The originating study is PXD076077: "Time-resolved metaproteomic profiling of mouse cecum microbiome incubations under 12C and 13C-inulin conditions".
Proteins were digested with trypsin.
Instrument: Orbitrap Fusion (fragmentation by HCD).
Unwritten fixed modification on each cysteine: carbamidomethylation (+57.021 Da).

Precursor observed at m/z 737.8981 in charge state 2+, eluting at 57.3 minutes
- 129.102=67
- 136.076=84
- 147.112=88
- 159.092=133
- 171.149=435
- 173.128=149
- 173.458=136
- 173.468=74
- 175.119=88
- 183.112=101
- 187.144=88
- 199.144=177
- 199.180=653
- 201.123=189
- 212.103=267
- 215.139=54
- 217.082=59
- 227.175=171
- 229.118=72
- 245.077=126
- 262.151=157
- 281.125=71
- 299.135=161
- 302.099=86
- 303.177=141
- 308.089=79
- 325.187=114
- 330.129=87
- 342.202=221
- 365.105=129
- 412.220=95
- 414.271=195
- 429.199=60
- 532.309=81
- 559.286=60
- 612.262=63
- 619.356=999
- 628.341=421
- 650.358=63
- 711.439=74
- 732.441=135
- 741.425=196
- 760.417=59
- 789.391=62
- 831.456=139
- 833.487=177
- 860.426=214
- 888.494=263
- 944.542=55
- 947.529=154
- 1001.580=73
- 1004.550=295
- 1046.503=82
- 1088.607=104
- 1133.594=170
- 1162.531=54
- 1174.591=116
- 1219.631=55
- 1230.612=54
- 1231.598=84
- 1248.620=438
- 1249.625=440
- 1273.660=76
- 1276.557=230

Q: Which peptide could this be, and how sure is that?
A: LIDEGNTIPFISR
P(correct): 0.99

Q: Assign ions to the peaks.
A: 175.119 -> y1; 262.151 -> y2; 619.356 -> y5; 732.441 -> y6; 833.487 -> y7; 947.529 -> y8; 1004.550 -> y9; 1133.594 -> y10; 1248.620 -> y11; 227.175 -> b2; 342.202 -> b3; 1230.612 -> y11-H2O; 1231.598 -> y11-NH3; 199.180 -> a2; 302.099 -> internal-DEG; 1249.625 -> y11 M+1